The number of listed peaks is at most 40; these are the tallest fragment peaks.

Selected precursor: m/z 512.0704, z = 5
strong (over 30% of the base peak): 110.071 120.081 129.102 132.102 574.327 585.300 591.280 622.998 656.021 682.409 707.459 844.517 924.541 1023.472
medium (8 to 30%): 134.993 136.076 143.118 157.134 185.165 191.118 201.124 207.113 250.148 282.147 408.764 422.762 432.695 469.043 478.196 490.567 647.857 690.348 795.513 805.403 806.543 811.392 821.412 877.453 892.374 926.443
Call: M[+15.9949]KDSLVLLGRVPAHPDSRCWFL (0.90)
Mods: oxidation on M1
Chemical formula: C115H182N32O30S2
Explained intensity: 51%
Backbone bonds with an ion: 7 of 21
Species: Homo sapiens
Measured neutral mass: 2555.316 Da
Stretches of unproven order: M1-S4, L8-H14, P15-D16, S17-F21
Peak assignments: imm H 110.071; imm F 120.081; y_1 132.102; internal SL 201.124; b_4 478.196; y_15+++ 585.300; b_5 591.280; y_16+++ 622.998; y_17+++ 656.021; b_6 690.348; y_6 811.392; y_15++ 877.453; y_8 1023.472

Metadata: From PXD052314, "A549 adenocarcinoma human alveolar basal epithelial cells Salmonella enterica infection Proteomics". Species listed for the study: Escherichia coli and Homo sapiens. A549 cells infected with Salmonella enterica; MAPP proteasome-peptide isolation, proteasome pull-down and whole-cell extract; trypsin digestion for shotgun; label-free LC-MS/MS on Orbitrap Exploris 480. Experimental condition: strain: A549; material: cells. The experiment did not involve protease digestion of the sample. The peptide ions were fragmented by HCD; the mass spectrometer was Orbitrap Exploris 480.